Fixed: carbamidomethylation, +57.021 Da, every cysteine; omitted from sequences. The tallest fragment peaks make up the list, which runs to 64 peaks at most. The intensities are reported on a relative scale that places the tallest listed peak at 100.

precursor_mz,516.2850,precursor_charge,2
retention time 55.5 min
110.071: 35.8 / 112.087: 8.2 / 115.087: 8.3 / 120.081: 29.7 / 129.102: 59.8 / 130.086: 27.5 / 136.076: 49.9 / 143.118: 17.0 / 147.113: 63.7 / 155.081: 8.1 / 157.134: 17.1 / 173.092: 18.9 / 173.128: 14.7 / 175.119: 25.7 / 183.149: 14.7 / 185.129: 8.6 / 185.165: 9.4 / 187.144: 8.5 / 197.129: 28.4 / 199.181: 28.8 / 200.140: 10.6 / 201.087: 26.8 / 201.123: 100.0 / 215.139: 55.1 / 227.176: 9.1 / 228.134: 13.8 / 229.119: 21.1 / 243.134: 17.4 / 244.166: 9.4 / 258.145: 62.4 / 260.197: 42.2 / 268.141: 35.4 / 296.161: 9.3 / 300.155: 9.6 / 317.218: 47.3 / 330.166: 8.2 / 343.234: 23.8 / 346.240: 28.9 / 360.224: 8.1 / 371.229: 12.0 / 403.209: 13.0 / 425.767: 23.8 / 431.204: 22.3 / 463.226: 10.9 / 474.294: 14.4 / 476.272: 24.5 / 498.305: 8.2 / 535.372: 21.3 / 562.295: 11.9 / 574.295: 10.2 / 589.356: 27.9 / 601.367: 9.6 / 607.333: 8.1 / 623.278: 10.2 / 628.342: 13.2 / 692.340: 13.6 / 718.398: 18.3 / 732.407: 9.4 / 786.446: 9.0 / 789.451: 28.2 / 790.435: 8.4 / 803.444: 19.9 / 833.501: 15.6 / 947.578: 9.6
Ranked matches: {"ELAEITDLK": "secure, 99%"}
PTMs: none
Formula: C45H78N10O17
Monoisotopic mass: 1030.5546 Da
Precursor mass error: +0.8 ppm
Backbone bonds with an ion: 6 of 8
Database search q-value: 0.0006
Protein match: Phosphoglucomutase (GQ588_13810, A0A857DM12)
Explained peaks: 129.102 is y1-H2O, 130.086 is y1-NH3, 147.113 is y1, 215.139 is a2, 243.134 is b2, 260.197 is y2, 296.161 is b3-H2O, 330.166 is internal ITD, 476.272 is y4, 589.356 is y5, 718.398 is y6

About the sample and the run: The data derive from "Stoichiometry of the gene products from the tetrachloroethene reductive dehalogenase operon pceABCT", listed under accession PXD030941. Sampled organism(s): Dehalobacter restrictus. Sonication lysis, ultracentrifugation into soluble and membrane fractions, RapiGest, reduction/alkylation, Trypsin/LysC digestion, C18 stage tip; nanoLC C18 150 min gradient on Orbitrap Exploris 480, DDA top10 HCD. Protein cleavage by trypsin. The spectra come from Orbitrap Exploris 480, and fragmentation was by HCD.